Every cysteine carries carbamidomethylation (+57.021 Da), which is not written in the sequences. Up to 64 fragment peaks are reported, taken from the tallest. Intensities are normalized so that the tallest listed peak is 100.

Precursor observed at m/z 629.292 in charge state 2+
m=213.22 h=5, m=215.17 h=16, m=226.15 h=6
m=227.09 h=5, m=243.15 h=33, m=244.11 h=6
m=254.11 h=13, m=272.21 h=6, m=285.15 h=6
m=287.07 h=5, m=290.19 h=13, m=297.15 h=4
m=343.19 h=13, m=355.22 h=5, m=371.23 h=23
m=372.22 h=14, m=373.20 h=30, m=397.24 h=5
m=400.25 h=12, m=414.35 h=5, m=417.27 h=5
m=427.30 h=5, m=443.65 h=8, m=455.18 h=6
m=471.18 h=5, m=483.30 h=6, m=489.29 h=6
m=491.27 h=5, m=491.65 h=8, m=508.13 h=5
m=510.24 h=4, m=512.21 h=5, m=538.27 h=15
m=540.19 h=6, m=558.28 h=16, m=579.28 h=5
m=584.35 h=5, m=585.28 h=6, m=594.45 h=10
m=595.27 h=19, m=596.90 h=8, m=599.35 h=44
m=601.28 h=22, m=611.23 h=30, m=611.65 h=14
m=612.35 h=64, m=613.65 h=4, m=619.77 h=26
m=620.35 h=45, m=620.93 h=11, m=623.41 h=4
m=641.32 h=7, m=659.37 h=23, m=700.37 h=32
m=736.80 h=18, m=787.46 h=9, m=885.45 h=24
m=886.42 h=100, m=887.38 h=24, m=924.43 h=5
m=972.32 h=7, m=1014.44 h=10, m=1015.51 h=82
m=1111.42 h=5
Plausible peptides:
* LEEGETPEPEK	confident
PTMs: none
Cleavages seen: 6 of 10
Protein's organism: Prymnesium parvum
Neutral mass: 1256.569 Da
Fragment matches:
- 215.17: a2
- 226.15: b2-17
- 243.15: b2
- 372.22: b3
- 373.20: y3
- 540.19: b5-18
- 558.28: b5
- 599.35: y5
- 620.35: parent-18(2+)
- 641.32: b6-18
- 659.37: b6
- 700.37: y6
- 885.45: b8
- 886.42: y8
- 887.38: y8 13C
- 1015.51: y9
- 1111.42: b10

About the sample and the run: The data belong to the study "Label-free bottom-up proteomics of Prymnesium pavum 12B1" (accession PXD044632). In terms of species, the sample is from Prymnesium parvum. Recorded for this sample: strain: 12B1; material: lyophilized cell pellet; extract: tryptic peptides (urea/SDS lysate). Digestion enzyme: trypsin. Recorded with CID fragmentation (instrument: Orbitrap Fusion). Fragments were measured at unit resolution, so match them within 0.5 m/z.